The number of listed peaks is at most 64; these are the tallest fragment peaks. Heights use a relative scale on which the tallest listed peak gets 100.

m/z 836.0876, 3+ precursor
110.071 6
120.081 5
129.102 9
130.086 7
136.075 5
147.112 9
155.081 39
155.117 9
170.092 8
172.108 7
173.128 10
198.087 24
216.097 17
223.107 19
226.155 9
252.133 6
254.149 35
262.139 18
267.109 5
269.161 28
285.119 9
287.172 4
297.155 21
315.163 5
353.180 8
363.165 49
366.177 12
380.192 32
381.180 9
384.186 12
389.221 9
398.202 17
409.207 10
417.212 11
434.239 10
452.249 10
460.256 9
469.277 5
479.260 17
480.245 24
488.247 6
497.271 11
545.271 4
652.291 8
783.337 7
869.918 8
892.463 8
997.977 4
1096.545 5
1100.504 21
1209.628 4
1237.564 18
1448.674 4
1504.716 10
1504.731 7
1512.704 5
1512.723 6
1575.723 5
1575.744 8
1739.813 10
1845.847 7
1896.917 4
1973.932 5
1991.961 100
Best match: GGTVSIPGVYAGPIHGFLMGDAFDK (almost certain, 99%)
Modifications: none
Elemental formula: C115H172N28O33S
Bonds covered: 14 of 24
Precursor neutral mass: 2505.241 Da
Residues the ladder does not order: G1-T3, S5-I6, P7-V9, G12-I14, G16-L18, G20-D21
Fragment matches: y1 (147.112) | y2 (262.139) | y3 (409.207) | y4 (480.245) | y6 (652.291) | y7 (783.337) | y10 (1100.504) | y11 (1237.564) | y14 (1504.731) | y15 (1575.744) | y16++ (869.918) | y19 (1991.961) | y21++ (1096.545) | b3 (216.097) | b4 (315.163) | y1-H2O (129.102) | y1-NH3 (130.086) | y19-H2O (1973.932) | b3-H2O (198.087) | b4-H2O (297.155) | b5-H2O (384.186) | b6-H2O (497.271) | a4 (287.172) | internal PG (155.081) | internal PGV (254.149) | internal PGVY (417.212) | internal PGVYA (488.247) | internal PGVYAG (545.271) | imm(H) (110.071) | imm(F) (120.081) | imm(Y) (136.075)

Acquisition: Digestion enzyme: trypsin. These spectra were measured on Q Exactive. Multiply charged fragments may be listed at their singly charged m/z, since the data were charge-deconvoluted.